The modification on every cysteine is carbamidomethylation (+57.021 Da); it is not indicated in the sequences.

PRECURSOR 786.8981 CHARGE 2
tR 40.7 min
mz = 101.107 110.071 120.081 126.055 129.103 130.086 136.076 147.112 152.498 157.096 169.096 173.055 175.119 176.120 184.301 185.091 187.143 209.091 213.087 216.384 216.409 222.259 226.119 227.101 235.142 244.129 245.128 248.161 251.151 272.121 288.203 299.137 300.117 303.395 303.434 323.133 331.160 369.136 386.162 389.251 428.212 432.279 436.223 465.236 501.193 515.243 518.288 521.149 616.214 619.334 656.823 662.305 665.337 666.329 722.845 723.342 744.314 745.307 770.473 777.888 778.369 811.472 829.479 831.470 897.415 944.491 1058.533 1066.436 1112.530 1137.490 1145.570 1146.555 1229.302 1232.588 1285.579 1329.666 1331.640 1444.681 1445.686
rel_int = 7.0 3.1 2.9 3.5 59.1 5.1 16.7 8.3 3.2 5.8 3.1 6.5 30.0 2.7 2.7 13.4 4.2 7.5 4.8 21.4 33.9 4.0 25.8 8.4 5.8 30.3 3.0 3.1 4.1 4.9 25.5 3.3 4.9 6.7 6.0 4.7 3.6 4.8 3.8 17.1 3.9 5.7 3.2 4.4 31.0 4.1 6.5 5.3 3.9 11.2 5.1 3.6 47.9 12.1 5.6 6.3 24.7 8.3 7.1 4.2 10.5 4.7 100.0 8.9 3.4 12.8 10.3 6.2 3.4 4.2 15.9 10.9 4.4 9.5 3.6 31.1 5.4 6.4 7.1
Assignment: KDPSSNDPLTETIR
Match confidence: 99%
Mods: none; Theoretical neutral mass: 1571.7791 Da; Mass error: +1.6 ppm; Intensity explained: 62%; Cleavages seen: 12 of 13; Organism: Mus musculus; Neutral mass: 1571.782 Da; Order not fixed by the main ion series: P8-L9
Identified fragments: 101.107 a1 | 157.096 int(PS-CO) | 175.119 y1 | 185.091 int(PS) | 213.087 int(DP) | 226.119 b2-H2O | 227.101 b2-NH3 | 244.129 b2 | 272.121 int(PSS) | 288.203 y2 | 300.117 int(DPS) | 386.162 int(PSSN) | 389.251 y3 | 428.212 b4 | 501.193 int(PSSND) | 515.243 b5 | 518.288 y4 | 619.334 y5 | 656.823 y12-NH3^2 | 665.337 y12^2 | 722.845 y13^2 | 723.342 y13^2 isotope | 744.314 b7 | 777.888 p-H2O^2 | 778.369 p-NH3^2 | 811.472 y7-H2O | 829.479 y7 | 944.491 y8 | 1058.533 y9 | 1145.570 y10 | 1232.588 y11 | 1285.579 b12 | 1329.666 y12 | 1444.681 y13 | 1445.686 y13 isotope

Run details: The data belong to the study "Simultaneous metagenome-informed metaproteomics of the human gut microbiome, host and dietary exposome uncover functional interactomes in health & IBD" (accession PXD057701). The study covers Homo sapiens and Mus musculus. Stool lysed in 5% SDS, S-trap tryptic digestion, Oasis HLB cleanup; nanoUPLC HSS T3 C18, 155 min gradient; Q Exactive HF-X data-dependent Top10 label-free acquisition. enzyme=trypsin. Note that fragmentation was by HCD.